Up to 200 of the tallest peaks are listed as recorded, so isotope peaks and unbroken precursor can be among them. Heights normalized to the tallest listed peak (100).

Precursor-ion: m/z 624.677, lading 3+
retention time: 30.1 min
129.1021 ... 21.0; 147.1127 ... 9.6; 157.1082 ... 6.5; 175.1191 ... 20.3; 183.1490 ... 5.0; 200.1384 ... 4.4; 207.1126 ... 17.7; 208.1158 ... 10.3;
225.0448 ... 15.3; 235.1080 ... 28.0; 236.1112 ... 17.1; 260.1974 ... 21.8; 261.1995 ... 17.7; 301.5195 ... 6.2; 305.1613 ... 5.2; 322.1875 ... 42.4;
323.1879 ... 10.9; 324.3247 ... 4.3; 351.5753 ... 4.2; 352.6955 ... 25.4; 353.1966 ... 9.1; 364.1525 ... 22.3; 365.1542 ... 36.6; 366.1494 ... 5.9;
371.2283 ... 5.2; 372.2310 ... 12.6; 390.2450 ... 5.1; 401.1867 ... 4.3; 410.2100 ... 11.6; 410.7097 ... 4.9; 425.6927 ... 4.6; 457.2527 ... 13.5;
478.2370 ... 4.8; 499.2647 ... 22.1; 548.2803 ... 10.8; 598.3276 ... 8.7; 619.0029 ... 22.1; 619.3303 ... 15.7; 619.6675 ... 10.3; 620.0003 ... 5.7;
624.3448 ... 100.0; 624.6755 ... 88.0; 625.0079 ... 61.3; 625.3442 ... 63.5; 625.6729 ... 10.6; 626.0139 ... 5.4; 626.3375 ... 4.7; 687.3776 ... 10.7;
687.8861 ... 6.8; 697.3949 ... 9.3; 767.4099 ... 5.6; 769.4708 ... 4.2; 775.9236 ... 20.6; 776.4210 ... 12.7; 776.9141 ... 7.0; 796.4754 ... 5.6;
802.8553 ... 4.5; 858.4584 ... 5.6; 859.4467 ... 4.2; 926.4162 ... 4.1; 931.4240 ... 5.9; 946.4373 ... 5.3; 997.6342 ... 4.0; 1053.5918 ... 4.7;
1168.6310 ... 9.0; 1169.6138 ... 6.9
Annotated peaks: 175.1191 y1+ +R, 322.1875 y2+ +F, 548.2803 y4+ +PE, 352.6955 y5++ +R, 410.2100 y6++ +D, 687.3776 y11++, 858.4584 y14++ +LND, 499.2647 b4+, 598.3276 b5+ +V, 697.3949 b6+ +V, 796.4754 b7+ +V, 1053.5918 b9+ +KE, 1168.6310 b10+ +D, 775.9236 b13++ +RPE, 157.1082 y1-H2O+, 305.1613 y2-NH3+, 931.4240 y7-NH3+, 767.4099 b13-NH3++, 619.0029 parent-NH3+++, 624.6755 parent+++, 323.1879 y2+ 13C, 353.1966 y5++ 13C, 410.7097 y6++ 13C, 625.0079 parent+++ 13C, 625.3442 parent+++ 13C2, 625.6729 parent+++ 13C3, 776.4210 b13++ 13C
Leading candidate: RLNDVVVKEDRPEFR, 99%
Formula: C81H134N26O25 | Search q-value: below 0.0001 | Protein: Large ribosomal subunit protein uL30 (rpmD, A0ABY6IDS8) | Residues: 30-44 | Organism: Streptomyces peucetius | Neutral mass: 1871.009 Da | Residues whose order the peaks leave open: L2-D4, K8-E9, P12-E13

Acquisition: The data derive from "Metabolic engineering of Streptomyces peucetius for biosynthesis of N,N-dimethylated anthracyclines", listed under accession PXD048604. organism=Streptomyces peucetius subsp. caesius. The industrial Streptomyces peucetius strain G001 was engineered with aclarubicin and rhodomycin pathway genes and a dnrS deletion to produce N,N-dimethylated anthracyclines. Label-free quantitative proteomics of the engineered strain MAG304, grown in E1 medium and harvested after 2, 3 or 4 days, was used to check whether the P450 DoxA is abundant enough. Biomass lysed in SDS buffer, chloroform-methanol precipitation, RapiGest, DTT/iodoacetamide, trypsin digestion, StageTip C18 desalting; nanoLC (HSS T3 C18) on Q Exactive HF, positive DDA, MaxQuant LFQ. Digestion enzyme: trypsin. MS/MS on Q Exactive HF, fragmentation by HCD.